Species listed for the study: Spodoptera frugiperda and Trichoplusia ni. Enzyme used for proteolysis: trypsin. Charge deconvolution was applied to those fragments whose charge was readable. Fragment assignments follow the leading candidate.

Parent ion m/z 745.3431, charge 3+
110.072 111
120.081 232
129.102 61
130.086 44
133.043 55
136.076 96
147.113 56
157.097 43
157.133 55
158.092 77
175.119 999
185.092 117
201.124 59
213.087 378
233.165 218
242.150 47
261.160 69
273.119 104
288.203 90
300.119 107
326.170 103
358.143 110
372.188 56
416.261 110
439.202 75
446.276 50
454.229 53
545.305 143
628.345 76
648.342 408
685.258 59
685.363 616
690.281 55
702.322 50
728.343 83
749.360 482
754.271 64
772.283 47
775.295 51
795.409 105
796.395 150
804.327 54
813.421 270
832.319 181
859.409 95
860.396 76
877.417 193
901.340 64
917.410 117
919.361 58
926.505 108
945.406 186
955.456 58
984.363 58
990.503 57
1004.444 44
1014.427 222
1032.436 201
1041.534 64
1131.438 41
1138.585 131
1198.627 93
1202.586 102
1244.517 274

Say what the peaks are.
175.12 [y1 +R], 288.20 [y2 +I], 416.26 [y3 +Q], 545.31 [y4 +E], 749.36 [y6 +GM[+15.9949]], 877.42 [y7 +Q], 990.50 [y8 +L], 1202.59 [y10 +PD], 261.16 [b2 +IF], 775.30 [b6], 832.32 [b7 +G], 945.41 [b8 +L], 1032.44 [b9 +S], 1244.52 [b11 +PD], 158.09 [y1-NH3], 628.35 [y5-CH4SO], 685.36 [y6-CH4SO], 813.42 [y7-CH4SO], 859.41 [y7-H2O], 860.40 [y7-NH3], 926.51 [y8-CH4SO], 1041.53 [y9-CH4SO], 1138.59 [y10-CH4SO], 1014.43 [b9-H2O], 233.17 [a2], 804.33 [a7], 917.41 [a8], 1004.44 [a9], 157.10 [SP-CO internal], 185.09 [SP internal], 201.12 [LS internal], 213.09 [PD internal], 242.15 [LQ internal], 300.12 [SPD internal], 326.17 [PDL internal], 454.23 [PDLQ internal], 110.07 [immonium H], 120.08 [immonium F], 133.04 [immonium C(cam)]

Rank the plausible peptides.
IFC[+57.0215]C[+57.0215]HGGLSPDLQGM[+15.9949]EQIR - very high, 99%

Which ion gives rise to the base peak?
What appears at m/z 175.119 is y1, namely the last residue (R), charge 1+.

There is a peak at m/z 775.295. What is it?
The ion b6 accounts for m/z 775.295: the first 6 residues (IFCCHG), charge 1+.